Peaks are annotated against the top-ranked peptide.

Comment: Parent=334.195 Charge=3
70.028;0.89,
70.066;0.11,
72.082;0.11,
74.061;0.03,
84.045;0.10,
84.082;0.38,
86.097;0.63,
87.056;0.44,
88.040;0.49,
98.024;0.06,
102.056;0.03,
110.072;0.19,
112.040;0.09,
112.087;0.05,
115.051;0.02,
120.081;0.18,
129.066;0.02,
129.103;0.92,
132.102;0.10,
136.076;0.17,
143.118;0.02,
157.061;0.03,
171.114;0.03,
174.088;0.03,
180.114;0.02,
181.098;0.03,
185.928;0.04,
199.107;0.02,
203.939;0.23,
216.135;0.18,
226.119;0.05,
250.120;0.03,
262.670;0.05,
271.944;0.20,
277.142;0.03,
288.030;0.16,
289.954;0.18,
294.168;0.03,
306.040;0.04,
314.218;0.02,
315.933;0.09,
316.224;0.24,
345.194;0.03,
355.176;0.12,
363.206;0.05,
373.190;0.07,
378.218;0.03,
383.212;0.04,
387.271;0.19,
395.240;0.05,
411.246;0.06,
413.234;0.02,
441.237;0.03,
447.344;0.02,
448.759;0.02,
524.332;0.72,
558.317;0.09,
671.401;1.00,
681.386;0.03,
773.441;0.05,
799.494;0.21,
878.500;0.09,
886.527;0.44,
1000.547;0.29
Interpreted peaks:
132.10  y1 +I
387.27  y3 +RV
524.33  y4 +H
262.67  y4++
671.40  y5 +F
799.49  y6 +K
886.53  y7 +S
87.06  a1
174.09  a2
216.14  int SK
294.17  int HR
345.19  int SKF-H2O
363.21  int SKF
413.23  int KFH
441.24  int FHR
72.08  V immonium
84.08  K-NH3 immonium
86.10  L/I immonium
110.07  H immonium
112.09  R-NH3 immonium
120.08  F immonium
Best hit: NSKFHRVI (prob. 0.99)
Mods: none; Intensity explained: 49%; Backbone bonds with an ion: 6 of 7; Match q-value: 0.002; Species: Homo sapiens

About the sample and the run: Biological source: Homo sapiens. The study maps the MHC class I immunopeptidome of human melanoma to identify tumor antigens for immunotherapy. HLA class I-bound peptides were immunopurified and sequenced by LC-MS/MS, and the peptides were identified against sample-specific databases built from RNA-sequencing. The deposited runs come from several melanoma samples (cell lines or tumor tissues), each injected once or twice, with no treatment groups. Sample details: extract: MHC class I immunoprecipitated peptides. No protease step here; the peptides were measured undigested. The measurements were made on orbitrap.